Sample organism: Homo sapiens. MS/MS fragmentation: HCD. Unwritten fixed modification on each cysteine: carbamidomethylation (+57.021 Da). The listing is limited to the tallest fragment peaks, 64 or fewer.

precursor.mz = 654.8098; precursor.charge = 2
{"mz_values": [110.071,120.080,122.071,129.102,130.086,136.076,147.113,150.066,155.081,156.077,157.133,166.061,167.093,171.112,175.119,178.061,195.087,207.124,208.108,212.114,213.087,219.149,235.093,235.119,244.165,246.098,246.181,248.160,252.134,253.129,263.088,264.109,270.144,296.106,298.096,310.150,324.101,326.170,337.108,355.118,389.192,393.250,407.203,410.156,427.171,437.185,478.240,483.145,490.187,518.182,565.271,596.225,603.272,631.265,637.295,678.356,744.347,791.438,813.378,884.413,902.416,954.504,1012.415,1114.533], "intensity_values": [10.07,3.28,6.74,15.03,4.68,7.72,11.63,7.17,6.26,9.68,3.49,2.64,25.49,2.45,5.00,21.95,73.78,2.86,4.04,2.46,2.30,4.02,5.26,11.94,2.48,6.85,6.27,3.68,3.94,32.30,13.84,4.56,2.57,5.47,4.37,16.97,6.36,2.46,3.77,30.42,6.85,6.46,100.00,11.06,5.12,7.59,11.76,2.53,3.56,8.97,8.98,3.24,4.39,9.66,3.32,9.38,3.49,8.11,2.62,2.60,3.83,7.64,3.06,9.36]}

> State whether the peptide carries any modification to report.
Modifications to report: none.

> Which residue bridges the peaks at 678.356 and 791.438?
Taking the difference yields 113.082, in agreement with leucine or isoleucine (L/I), residue mass 113.084.

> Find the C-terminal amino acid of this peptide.
H = histidine.

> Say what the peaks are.
y1+ +H (156.077), y2+ +P (253.129), y3+ +G (310.150), y4+ +P (407.203), y5+ +A (478.240), y6+ +S (565.271), y7+ +L (678.356), y8+ +L (791.438), y9+ +Y (954.504), y10+ +C (1114.533), b2+ +GH (195.087), b3+ +C (355.118), b4+ +Y (518.182), b5+ +L (631.265), b6+ +L (744.347), b8+ +SA (902.416), y2-H2O+ (235.119), y4-H2O+ (389.192), b3-H2O+ (337.108), b7-H2O+ (813.378), b8-H2O+ (884.413), a2+ (167.093), a4+ (490.187), a5+ (603.272), int(PG) (155.081), int(PGP) (252.134), int(CY-CO) (296.106), int(HC) (298.096), int(CY) (324.101), int(CYL) (437.185), H immonium (110.071), Y immonium (136.076)

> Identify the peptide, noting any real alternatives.
GHCYLLSAPGPH
Reliability: 99%

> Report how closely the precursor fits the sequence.
Calculated m/z 654.8113 implies an error of -2.3 ppm.

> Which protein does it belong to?
GTPase IMAP family member 1 (GIMAP1, Q8WWP7), residues 102 to 113.

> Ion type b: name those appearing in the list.
b2, b3, b4, b5, b6 and b8.